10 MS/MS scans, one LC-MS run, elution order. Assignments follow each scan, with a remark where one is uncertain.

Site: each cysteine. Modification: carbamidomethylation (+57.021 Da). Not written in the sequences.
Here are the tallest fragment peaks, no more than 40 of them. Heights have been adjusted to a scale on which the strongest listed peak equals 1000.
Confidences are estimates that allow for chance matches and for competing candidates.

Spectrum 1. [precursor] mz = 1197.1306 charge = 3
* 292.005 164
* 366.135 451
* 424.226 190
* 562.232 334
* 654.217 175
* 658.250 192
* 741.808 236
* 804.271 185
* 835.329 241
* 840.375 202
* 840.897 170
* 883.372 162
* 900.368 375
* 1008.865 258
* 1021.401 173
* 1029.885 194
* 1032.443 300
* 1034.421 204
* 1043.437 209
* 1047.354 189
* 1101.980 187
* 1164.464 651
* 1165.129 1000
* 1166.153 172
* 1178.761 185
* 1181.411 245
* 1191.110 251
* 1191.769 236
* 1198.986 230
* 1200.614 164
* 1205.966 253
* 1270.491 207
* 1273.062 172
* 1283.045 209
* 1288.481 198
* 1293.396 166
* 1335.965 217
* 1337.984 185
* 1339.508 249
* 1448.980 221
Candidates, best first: {"MHNLHGTKPPPS[Phospho]EGSDEEEEEEDEEDEEER": "unlikely, 30%", "MHNLHGTKPPPSEGS[Phospho]DEEEEEEDEEDEEER": "unlikely, 20%"}
Assigned peaks for the leading candidate:
1335.965,y22++
883.372,b16++
1205.966,b21++
1270.491,b22++
1164.464,precursor-H3PO4+++
1191.110,precursor-H2O+++

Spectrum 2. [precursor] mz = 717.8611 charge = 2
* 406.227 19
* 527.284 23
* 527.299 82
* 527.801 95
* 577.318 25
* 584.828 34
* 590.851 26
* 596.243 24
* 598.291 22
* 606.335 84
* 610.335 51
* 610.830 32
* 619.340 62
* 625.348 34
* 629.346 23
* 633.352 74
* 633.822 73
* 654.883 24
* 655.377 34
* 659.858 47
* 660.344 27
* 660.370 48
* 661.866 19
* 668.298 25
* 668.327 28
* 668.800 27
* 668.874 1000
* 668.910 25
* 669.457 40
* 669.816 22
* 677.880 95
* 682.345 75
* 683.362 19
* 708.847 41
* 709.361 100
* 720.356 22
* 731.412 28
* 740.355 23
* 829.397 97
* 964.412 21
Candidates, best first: {"APPPSRPPPRPS[Phospho]V": "probable, 90%"}
Elemental formula: C61H100N19O19P
Monoisotopic mass: 1433.7180 Da
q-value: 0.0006
Assigned peaks:
829.397,y7
633.822,y11++
682.345,y12++
606.335,b6
527.299,b10++
731.412,y7-H3PO4
584.828,y11-H3PO4++
633.352,y12-H3PO4++
610.335,b12-H3PO4++
668.874,precursor-H3PO4++
709.361,precursor-NH3++
527.801,b10++ M+1

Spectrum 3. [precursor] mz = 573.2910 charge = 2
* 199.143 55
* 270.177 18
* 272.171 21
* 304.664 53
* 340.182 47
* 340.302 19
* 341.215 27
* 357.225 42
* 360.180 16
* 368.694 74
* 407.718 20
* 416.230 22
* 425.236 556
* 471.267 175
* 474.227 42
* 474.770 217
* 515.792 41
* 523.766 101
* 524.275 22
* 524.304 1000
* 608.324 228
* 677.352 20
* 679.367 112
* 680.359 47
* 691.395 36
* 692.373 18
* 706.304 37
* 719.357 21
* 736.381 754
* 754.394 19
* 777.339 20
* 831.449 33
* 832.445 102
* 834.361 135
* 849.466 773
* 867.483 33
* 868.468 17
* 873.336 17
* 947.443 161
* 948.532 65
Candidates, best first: {"VVLGAHNLS[Phospho]R": "confident, 99%"}
Elemental formula: C46H81N16O16P
Monoisotopic mass: 1144.5754 Da
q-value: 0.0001
Assigned peaks:
706.304,y5
777.339,y6
834.361,y7
947.443,y8
474.227,y8++
523.766,y9++
199.143,b2
691.395,b7
357.225,y3-H3PO4
471.267,y4-H3PO4
608.324,y5-H3PO4
304.664,y5-H3PO4++
679.367,y6-H3PO4
340.182,y6-H3PO4++
736.381,y7-H3PO4
368.694,y7-H3PO4++
849.466,y8-H3PO4
425.236,y8-H3PO4++
948.532,y9-H3PO4
474.770,y9-H3PO4++
524.304,precursor-H3PO4++

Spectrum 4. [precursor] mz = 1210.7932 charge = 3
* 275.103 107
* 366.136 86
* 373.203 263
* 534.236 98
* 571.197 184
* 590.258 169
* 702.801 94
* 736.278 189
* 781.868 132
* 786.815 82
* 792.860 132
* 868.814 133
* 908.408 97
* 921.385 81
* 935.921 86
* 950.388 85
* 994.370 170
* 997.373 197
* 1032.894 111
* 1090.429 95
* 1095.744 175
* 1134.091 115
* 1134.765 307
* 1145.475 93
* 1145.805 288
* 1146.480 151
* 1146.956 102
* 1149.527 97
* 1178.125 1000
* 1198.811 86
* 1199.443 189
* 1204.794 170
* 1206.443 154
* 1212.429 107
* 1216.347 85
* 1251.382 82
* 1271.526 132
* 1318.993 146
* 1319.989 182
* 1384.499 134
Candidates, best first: {"TEDGGEFEEGASENNAKES[Phospho]S[Phospho]PEKEAEEGCPEK": "possible, 50%", "TEDGGEFEEGAS[Phospho]ENNAKESS[Phospho]PEKEAEEGCPEK": "unlikely, 25%", "TEDGGEFEEGAS[Phospho]ENNAKES[Phospho]SPEKEAEEGCPEK": "unlikely, 5%"}
Assigned peaks for the leading candidate:
373.203,y3
590.258,y5
868.814,y14++
997.373,y16++
1032.894,y17++
1146.956,y19++
1318.993,y23++
1095.744,y29+++
1134.091,y30+++
736.278,b7
994.370,b9
571.197,b6-H2O
1178.125,precursor-H3PO4+++
1204.794,precursor-H2O+++

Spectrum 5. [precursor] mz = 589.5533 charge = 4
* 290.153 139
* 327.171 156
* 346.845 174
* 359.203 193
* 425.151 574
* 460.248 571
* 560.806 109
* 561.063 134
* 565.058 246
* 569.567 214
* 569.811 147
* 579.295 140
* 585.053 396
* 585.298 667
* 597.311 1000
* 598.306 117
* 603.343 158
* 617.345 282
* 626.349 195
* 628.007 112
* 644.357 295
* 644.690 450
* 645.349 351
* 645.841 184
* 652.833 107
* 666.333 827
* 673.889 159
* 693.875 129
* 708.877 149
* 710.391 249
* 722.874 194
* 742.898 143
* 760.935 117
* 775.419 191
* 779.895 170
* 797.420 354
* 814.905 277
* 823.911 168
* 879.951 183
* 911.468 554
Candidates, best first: {"TRS[Phospho]PPPRPPPPAINSLHTSPR": "probable, 85%", "T[Phospho]RSPPPRPPPPAINSLHTSPR": "unlikely, 10%"}
Elemental formula: C100H164N33O31P
Monoisotopic mass: 2354.2009 Da
Assigned peaks for the leading candidate:
359.203,y3
460.248,y4
597.311,y5
710.391,y6
797.420,y7
911.468,y8
645.349,y12++
693.875,y13++
644.357,y18+++
425.151,b3
666.333,b12++
722.874,b13++
779.895,b14++
879.951,b16++
579.295,y5-H2O
290.153,y5-H2O++
617.345,b12-H3PO4++
673.889,b13-H3PO4++
814.905,b15-NH3++
565.058,precursor-H3PO4++++
585.053,precursor-H2O++++
585.298,precursor-NH3++++
644.690,y18+++ M+1

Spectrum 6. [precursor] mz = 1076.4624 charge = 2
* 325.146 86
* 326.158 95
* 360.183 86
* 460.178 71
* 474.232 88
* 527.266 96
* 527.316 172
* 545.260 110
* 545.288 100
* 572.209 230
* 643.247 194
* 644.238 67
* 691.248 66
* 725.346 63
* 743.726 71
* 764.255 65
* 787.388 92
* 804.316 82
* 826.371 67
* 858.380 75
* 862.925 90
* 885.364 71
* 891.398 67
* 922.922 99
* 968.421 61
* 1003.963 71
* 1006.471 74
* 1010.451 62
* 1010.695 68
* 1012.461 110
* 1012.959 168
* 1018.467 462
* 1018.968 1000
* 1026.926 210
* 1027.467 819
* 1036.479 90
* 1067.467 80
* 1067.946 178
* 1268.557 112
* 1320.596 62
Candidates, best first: {"[Gln->pyro-Glu]-QAQQERDELADEIANSS[Phospho]GK": "likely, 65%", "[Gln->pyro-Glu]-QAQQERDELADEIANS[Phospho]SGK": "unlikely, 25%"}
Assigned peaks for the leading candidate:
572.209,y5
643.247,y6
885.364,y8
968.421,b8
891.398,b16++
360.183,y4-H3PO4
474.232,y5-H3PO4
545.260,y6-H3PO4
787.388,y8-H3PO4
1027.467,precursor-H3PO4++
1067.467,precursor-H2O++
1067.946,precursor-NH3++

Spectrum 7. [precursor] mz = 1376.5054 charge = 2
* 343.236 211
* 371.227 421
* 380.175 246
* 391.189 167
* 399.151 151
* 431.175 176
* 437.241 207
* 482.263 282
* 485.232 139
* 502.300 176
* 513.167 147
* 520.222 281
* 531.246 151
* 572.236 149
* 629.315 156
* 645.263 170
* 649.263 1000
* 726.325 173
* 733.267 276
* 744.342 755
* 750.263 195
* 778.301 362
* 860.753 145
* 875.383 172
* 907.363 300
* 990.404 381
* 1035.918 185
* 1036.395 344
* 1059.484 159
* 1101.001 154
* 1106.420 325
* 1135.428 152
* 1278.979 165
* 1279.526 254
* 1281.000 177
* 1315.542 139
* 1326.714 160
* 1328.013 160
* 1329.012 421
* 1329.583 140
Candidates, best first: {"VSALEEDMDDVES[Phospho]SEEEEEEDEK": "possible, 55%", "VSALEEDMDDVESS[Phospho]EEEEEEDEK": "possible, 40%"}
Assigned peaks for the leading candidate:
391.189,y3
520.222,y4
649.263,y5
778.301,y6
907.363,y7
1036.395,y8
371.227,b4
629.315,b6
744.342,b7
875.383,b8
990.404,b9
482.263,b5-H2O
726.325,b7-H2O
1315.542,b12-H2O
343.236,a4

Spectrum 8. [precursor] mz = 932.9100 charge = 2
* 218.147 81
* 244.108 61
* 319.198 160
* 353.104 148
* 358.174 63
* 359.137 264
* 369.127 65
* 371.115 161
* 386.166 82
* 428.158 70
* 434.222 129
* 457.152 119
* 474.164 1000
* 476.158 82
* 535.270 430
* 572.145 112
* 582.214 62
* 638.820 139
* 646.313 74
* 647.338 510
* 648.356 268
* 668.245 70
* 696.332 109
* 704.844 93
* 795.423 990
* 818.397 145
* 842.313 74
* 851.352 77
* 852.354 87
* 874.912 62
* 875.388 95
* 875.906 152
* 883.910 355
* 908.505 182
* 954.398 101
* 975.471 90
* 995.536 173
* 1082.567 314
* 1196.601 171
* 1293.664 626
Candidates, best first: {"MSAS[Phospho]DPNSSIFLTDTAK": "possible, 60%", "MS[Phospho]ASDPNSSIFLTDTAK": "possible, 40%"}
Assigned peaks for the leading candidate:
218.147,y2
319.198,y3
434.222,y4
535.270,y5
648.356,y6
795.423,y7
908.505,y8
995.536,y9
1082.567,y10
1196.601,y11
1293.664,y12
647.338,y12++
704.844,y13++
572.145,b5
638.820,y12-NH3++
696.332,y13-NH3++
818.397,y16-H3PO4++
359.137,b4-H3PO4
474.164,b5-H3PO4
883.910,precursor-H3PO4++
386.166,int PNSS
646.313,int PNSSIF

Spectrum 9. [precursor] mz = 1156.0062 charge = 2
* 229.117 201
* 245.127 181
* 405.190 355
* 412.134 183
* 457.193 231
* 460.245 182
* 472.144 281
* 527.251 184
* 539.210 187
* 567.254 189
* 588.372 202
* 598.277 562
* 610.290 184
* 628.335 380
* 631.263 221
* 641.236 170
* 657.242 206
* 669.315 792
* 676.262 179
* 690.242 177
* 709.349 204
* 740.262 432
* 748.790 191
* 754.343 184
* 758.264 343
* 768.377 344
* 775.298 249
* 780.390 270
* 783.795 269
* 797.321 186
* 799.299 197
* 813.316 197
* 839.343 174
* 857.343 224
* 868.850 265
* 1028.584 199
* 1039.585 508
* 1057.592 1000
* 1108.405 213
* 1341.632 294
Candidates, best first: {"DLY[Phospho]ANTVLSGGTTM[Oxidation]YPGIADR": "probable, 90%"}
Elemental formula: C96H152N25O37PS
Monoisotopic mass: 2310.0239 Da
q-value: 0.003
Assigned peaks:
628.335,y6
1341.632,y13
229.117,b2
472.144,b3
758.264,b6
857.343,b7
768.377,y15-H2O++
740.262,b6-H2O
839.343,b7-H2O

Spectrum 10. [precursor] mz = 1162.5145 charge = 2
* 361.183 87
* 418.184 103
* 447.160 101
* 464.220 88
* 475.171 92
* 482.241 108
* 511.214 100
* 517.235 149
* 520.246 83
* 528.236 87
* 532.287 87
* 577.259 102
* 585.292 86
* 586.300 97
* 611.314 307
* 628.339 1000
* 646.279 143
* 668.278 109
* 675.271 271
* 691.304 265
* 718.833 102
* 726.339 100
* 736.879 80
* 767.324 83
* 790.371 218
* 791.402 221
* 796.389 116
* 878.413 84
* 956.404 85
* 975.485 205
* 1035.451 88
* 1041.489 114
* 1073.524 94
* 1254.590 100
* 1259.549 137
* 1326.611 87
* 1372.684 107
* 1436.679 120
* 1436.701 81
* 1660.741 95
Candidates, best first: {"DLYANNVLS[Phospho]GGTTM[Oxidation]YPGIADR": "likely, 80%", "DLYANNVLSGGT[Phospho]TM[Oxidation]YPGIADR": "unlikely, 5%"}
Assigned peaks for the leading candidate:
361.183,y3
628.339,y6
791.402,y7
577.259,b5
691.304,b6
790.371,b7
611.314,y6-NH3
975.485,y9-CH4SO
1436.679,y14-H3PO4

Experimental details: Sampled organism(s): Homo sapiens. The sample was digested using trypsin. Data were collected on autoflex.